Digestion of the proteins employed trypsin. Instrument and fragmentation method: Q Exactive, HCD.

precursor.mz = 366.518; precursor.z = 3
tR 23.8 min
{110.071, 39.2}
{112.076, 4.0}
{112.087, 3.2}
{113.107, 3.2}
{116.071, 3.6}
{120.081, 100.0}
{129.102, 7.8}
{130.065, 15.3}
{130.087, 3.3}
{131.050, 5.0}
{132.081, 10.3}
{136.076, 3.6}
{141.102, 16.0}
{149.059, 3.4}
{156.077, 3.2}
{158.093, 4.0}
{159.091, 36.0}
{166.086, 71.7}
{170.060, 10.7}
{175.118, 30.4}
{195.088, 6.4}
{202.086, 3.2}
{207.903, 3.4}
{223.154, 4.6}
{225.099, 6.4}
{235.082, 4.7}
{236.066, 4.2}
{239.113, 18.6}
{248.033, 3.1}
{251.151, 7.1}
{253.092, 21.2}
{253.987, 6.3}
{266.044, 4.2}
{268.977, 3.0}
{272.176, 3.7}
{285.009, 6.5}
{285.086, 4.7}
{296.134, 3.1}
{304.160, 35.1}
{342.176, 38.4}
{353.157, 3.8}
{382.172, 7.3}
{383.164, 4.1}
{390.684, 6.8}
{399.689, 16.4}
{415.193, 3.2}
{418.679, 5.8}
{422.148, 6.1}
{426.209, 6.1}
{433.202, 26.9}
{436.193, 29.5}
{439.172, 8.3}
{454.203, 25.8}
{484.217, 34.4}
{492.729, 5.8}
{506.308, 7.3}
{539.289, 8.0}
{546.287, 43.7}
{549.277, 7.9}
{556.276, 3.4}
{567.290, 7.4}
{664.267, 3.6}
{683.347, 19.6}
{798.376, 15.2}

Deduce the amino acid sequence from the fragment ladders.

Precursor at m/z 366.518 and 3+, hence neutral mass 1096.532 Da.

y-ion series, C-terminus onward, starting at 19.018 (water plus a proton):
y1 175.118: +156.100 = R
y2 304.160: +129.042 = E
y3 433.202: +129.042 = E
y4 546.287: +113.085 = L/I
y5 683.347: +137.060 = H
y6 798.376: +115.029 = D
From the final y ion to the whole peptide (MH+): 299.16 = possibly L/I + W (order not shown)

What the steps support is <299.16>DHLEER; they leave the rest open. Any L could be I.

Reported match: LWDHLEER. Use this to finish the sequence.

Gap 299.16 -> LW (299.163)
Its calculated mass is 1096.530 Da, and the precursor gives 1096.532.

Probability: 0.99
Matched peaks:
ion	m/z
y1	175.12
y2	304.16
y3	433.20
y4	546.29
y5	683.35
y5++	342.18
y6	798.38
y6++	399.69
y7++	492.73
b3	415.19
y1-NH3	158.09
y6-H2O++	390.68
y7-NH3++	484.22
a2	272.18
int. HL-CO	223.15
int. DH-CO	225.10
int. HL	251.15
int. DH	253.09
int. WDH	439.17
imm H	110.07
imm R-NH3	112.09
imm W	159.09